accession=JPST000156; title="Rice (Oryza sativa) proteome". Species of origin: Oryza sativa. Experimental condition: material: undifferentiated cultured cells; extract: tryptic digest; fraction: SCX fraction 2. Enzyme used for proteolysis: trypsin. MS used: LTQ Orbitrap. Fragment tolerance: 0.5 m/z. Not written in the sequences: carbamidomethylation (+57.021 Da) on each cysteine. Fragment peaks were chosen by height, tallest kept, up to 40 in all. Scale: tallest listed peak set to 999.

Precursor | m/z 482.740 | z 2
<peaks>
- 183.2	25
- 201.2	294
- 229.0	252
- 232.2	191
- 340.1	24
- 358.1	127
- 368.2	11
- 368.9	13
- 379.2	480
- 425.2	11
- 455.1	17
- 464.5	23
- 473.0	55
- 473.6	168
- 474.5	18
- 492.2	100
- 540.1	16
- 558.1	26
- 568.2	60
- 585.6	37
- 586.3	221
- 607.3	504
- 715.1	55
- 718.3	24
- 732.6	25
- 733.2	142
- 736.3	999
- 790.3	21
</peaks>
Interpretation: DLEDLFGR
Estimated probability: 99%
Lower-ranked matches: none in contention
PTMs: none
Elemental formula: C42H65N11O15
Calculated mass: 963.4662 Da
Matched intensity: 93%
Bonds covered: 6 of 7
Observed mass: 963.465 Da
Stretches of unproven order: D1-L2
Assigned peaks: 201.2: a(2); 229.0: b(2); 232.2: y(2); 340.1: b(3)-H2O; 358.1: b(3); 379.2: y(3); 455.1: b(4)-H2O; 473.6: prec-H2O 2+; 492.2: y(4); 568.2: b(5)-H2O; 586.3: b(5); 607.3: y(5); 715.1: b(6)-H2O; 718.3: y(6)-H2O; 733.2: b(6); 736.3: y(6); 790.3: b(7)